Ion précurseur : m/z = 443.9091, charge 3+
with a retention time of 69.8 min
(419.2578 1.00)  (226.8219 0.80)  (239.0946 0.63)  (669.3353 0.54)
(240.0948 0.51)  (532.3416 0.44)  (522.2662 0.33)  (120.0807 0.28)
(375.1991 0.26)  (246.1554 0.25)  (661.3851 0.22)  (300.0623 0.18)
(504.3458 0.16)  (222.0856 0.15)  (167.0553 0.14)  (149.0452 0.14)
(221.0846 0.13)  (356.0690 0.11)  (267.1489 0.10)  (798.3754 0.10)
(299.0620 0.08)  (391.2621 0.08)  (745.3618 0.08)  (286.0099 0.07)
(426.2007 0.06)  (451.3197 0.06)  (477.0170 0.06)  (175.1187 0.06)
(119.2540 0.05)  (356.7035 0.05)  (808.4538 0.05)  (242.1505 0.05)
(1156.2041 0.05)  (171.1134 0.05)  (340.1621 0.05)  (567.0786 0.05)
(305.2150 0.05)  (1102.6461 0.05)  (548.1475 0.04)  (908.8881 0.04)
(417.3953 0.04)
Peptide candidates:
1. (tmtpro)-NIEFFEAR, 99%
Modifications: a TMTpro tag on the N-terminus; Chemical formula: C55[13C]7H93N13[15N]2O17; Calculated monoisotopic mass: 1328.7049 Da; Share of listed intensity explained: 50%; Cleavages seen: 7 of 7; Neutral mass: 1328.705 Da; Order not shown by the fragments: none
Ion assignments:
- imm. F, 120.08
- y1, 175.12
- y2, 246.16
- intact tag, 305.22
- y3, 375.20
- a1, 391.26
- b1, 419.26
- a2, 504.35
- y4, 522.27
- b2, 532.34
- b3, 661.39
- y5, 669.34
- y6, 798.38
- b4, 808.45

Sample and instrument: Enzyme: trypsin. Measurements were performed with Orbitrap Fusion Lumos as the instrument.